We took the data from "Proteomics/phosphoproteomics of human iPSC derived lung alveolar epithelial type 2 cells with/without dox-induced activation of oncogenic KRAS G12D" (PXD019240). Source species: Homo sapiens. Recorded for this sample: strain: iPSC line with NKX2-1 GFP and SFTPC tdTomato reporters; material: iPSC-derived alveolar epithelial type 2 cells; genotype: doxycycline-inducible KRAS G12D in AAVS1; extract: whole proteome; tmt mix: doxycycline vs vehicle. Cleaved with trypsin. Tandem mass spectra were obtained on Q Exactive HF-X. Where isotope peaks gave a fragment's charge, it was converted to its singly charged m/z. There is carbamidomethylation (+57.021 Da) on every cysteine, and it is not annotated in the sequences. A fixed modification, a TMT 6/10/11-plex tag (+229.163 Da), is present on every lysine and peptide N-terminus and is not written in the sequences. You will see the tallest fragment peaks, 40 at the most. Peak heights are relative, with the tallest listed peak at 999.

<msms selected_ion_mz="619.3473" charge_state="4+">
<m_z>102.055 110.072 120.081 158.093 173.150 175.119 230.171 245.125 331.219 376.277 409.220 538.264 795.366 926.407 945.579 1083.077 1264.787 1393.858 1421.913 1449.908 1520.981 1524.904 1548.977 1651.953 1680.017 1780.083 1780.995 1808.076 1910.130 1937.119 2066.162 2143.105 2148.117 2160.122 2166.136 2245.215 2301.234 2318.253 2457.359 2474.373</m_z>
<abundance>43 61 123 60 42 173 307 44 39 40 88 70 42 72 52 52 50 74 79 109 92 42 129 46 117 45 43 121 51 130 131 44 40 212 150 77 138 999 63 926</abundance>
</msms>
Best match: TAKGEKFVMQEEFSR
Confidence in the match: 0.99
Elemental formula: C102[13C]12H183N24[15N]3O31S
Share of listed intensity explained: 57%
Bond coverage: 9 of 14
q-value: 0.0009
Source protein: Protein disulfide-isomerase A3 (PDIA3, P30101)
Location: 330-344
Organism: Homo sapiens
Measured neutral mass: 2473.360 Da
Order not fixed by the main ion series: A2-E5, K6-F7, F13-S14
Peak assignments:
m/z 2474.373: prec
m/z 230.171: cleaved tag
m/z 175.119: y1
m/z 2066.162: b12
m/z 1937.119: b11
m/z 1548.977: b8
m/z 120.081: immonium F
m/z 1808.076: b10
m/z 1680.017: b9
m/z 1449.908: b7
m/z 1520.981: a8
m/z 409.220: y3
m/z 1421.913: a7
m/z 926.407: y7
m/z 538.264: y4
m/z 158.093: y1-NH3
m/z 945.579: b5
m/z 1780.083: a10
m/z 245.125: y2-NH3
m/z 102.055: immonium E
m/z 795.366: y6
m/z 331.219: b1